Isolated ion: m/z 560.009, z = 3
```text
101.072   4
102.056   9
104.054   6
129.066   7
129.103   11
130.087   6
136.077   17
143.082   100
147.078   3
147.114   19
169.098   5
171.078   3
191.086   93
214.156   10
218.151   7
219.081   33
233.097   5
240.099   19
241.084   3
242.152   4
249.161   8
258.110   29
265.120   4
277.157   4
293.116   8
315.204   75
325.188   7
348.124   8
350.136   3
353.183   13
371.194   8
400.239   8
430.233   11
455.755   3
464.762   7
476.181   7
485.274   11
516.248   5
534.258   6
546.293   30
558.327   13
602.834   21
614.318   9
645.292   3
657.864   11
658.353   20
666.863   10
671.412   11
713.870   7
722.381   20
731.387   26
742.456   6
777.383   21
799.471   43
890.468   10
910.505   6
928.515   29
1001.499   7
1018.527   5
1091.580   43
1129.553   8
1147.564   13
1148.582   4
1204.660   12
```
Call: LNLKPAPVSTQILQR
Reliability: 60%
Could also be: none
Peak annotations:
m/z 101.072: Imm-Q
Likely also present: SMEQIYEGAIKDPAK [z=3] - y1 147.114, y2 218.151, b2 219.081, y3 315.204, b3 348.124, y4 430.233, b4 476.181, y5 558.327, y6 671.412, y8 799.471, y9 928.515, y10 1091.580, y11 1204.660

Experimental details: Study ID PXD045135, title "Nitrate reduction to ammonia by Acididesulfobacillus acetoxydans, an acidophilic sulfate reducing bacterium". The specimen is from Acididesulfobacillus acetoxydans. Sample conditions: strain: DSM 29876; material: cells; medium: anoxic basal medium with glycerol and yeast extract; time: mid-exponential phase; treatment: nitrate as electron acceptor (20 mM nitrate). Digested with trypsin. The instrument was Orbitrap Exploris 480, and the fragmentation method was HCD.